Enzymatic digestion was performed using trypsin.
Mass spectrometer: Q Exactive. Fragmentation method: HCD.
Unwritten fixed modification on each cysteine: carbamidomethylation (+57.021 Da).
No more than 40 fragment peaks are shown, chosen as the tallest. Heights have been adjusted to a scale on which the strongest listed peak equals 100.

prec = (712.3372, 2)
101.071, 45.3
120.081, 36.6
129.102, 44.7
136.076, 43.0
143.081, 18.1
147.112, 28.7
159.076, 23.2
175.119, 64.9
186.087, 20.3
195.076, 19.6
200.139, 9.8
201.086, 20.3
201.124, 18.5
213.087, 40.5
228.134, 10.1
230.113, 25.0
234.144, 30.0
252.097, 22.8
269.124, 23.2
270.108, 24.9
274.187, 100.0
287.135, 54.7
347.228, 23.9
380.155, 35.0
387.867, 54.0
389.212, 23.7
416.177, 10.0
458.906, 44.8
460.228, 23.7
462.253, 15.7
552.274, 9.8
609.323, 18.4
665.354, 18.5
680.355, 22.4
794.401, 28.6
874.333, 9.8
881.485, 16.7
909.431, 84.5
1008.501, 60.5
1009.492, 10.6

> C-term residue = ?
Arginine (R)

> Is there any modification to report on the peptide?
Yes, report acetylation on the N-terminus.

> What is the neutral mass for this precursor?
The expression (m/z − 1.00728) × 2 evaluates to 1422.660 Da.

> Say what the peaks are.
| m/z | ion |
|---|---|
| 175.119 | y(1) |
| 274.187 | y(2) |
| 389.212 | y(3) |
| 552.274 | y(4) |
| 665.354 | y(5) |
| 794.401 | y(6) |
| 909.431 | y(7) |
| 1008.501 | y(8) |
| 416.177 | b(4) |
| 213.087 | b(2)-H2O |
| 270.108 | b(3)-H2O |
| 159.076 | int TG |
| 186.087 | int GQ |
| 200.139 | int QV-CO |
| 228.134 | int QV |
| 269.124 | int TGQ-H2O |
| 287.135 | int TGQ |
| 101.071 | imm. Q |
| 136.076 | imm. Y |

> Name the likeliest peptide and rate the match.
{"[Acetyl]-STGQVDELYDVR": 0.99}

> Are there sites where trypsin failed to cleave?
No, none.

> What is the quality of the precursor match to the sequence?
Calculated m/z: 712.3386; error: -2.0 ppm.

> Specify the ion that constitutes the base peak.
m/z 274.187, ion y(2), the last 2 residues (VR), charge 1+.

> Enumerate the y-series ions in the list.
y1, y2, y3, y4, y5, y6, y7 and y8.